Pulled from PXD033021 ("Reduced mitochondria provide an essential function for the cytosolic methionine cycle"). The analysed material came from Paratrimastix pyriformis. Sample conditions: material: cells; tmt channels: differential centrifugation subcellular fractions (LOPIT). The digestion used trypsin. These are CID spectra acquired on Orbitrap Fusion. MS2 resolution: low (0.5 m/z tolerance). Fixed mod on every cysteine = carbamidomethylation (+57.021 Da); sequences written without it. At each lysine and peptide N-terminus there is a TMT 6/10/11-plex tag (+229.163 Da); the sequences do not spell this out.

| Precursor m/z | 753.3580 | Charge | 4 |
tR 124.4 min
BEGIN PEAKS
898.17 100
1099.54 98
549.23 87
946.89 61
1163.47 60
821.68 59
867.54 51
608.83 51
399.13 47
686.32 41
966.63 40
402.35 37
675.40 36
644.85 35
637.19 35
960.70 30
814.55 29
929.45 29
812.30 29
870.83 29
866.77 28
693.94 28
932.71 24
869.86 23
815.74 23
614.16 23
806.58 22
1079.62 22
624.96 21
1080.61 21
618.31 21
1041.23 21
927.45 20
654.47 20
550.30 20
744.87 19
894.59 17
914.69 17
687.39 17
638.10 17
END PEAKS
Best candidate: GLAFGPCFHGLEGCWYDQHFAVGR
Chance of being right: 0.99
Other possibilities: nothing close
Elemental formula: C135[13C]4H193N36[15N]O35S2
Calculated mass: 3009.4006 Da
Precursor mass error: +0.8 ppm
Share of listed intensity explained: 60%
Bonds covered: 13 of 23
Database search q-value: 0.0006
Species: Paratrimastix pyriformis
Neutral mass: 3009.403 Da
Order not shown by the fragments: G1-F4, P6-C7, L11-C14, W15-Y16, A21-V22, G23-R24
Marked peaks: 402.35 = y_4 | 549.23 = y_5 | 550.30 = y_5 M+1 | 608.83 = b_9^2 | 618.31 = b_4 | 637.19 = b_10^2 | 644.85 = y_16^3 | 675.40 = b_5 | 686.32 = y_6 | 687.39 = y_6 M+1 | 693.94 = b_11^2 or y_17^3 | 814.55 = y_7 | 821.68 = b_19^3 | 866.77 = b_14^2 | 869.86 = y_14^2 | 898.17 = y_15^2 | 927.45 = b_22^3 | 929.45 = y_8 | 932.71 = b_7 | 966.63 = y_16^2 | 1079.62 = b_8 | 1163.47 = b_18^2